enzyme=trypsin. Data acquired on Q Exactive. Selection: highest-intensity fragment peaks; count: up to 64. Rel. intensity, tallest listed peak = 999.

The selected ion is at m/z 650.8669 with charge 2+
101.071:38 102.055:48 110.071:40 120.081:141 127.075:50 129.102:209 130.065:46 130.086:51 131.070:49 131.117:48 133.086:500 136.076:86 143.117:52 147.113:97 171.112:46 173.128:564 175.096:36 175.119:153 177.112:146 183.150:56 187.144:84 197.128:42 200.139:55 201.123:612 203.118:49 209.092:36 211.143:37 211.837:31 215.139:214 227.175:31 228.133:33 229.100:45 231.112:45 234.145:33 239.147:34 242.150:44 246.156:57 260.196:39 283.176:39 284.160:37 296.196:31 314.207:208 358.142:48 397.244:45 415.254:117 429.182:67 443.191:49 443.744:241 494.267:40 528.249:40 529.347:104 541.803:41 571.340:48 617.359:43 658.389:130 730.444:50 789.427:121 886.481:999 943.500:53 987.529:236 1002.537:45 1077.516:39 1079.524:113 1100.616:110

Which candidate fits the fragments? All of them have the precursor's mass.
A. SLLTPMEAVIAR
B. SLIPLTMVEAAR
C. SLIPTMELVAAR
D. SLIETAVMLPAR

Answer: A
b and y ions matched: 13 for A, 7 for B, 10 for C and 7 for D.

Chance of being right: 0.99
Fragment matches:
- E immonium, 102.055
- int AV-CO, 143.117
- int AV, 171.112
- a_2, 173.128
- y_1, 175.119
- int LT-CO, 187.144
- int LT-H2O, 197.128
- b_2, 201.123
- int LT, 215.139
- int LL, 227.175
- int PM, 229.100
- y_2, 246.156
- b_3-H2O, 296.196
- b_3, 314.207
- int PME, 358.142
- b_4-H2O, 397.244
- b_4, 415.254
- int PMEA, 429.182
- y_8²⁺, 443.744
- y_9²⁺, 494.267
- int PMEAV, 528.249
- y_5, 529.347
- y_10-H2O²⁺, 541.803
- y_6, 658.389
- y_7, 789.427
- y_8, 886.481
- y_9, 987.529
- y_10, 1100.616